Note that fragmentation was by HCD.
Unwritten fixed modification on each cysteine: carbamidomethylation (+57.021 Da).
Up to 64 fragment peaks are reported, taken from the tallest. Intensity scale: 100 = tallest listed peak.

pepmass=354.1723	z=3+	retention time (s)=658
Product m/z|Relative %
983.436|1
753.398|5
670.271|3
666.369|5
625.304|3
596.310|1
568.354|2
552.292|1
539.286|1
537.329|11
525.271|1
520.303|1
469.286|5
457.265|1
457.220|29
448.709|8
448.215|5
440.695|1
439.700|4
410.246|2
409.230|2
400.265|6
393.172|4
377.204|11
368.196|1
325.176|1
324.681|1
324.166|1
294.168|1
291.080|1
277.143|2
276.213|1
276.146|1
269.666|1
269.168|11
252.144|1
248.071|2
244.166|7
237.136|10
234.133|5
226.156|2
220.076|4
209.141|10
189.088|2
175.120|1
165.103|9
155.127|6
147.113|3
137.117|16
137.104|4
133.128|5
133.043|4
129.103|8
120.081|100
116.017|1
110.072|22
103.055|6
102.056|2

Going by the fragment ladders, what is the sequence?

Taking the precursor at m/z 354.1723 with its charge of 3+, we get a neutral mass of 1059.495 Da.

Start at 19.018 (water plus a proton) and follow the y series from the C-terminus:
y1 147.113: +128.095 = K
y2 244.166: +97.053 = P
y3 400.265: +156.099 = R
y4 537.329: +137.064 = H
y5 666.369: +129.040 = E
y6 753.398: +87.029 = S
Last y ion to MH+: 307.10 = tentatively C(+57.02) + F, order unknown

Sequence with mass gaps: [307.10 Da]SEHRPK.

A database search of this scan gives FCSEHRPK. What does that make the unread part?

FC(cam) weighs 307.099, for the gap of 307.10.
Whole peptide: calculated 1059.492 Da, measured 1059.495.

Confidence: 99%
Fragment annotation:
y1: 147.11
y2: 244.17
y3: 400.27
y4: 537.33
y4^2: 269.17
y5: 666.37
y6: 753.40
y6^2: 377.20
y7^2: 457.22
y1-H2O: 129.10
y2-H2O: 226.16
y4-NH3: 520.30
y5-H2O^2: 324.68
y5-NH3^2: 325.18
y6-H2O^2: 368.20
y7-H2O^2: 448.22
y7-NH3^2: 448.71
int CS-CO: 220.08
int CS: 248.07
int HR: 294.17
E immonium: 102.06
H immonium: 110.07
F immonium: 120.08
C(cam) immonium: 133.04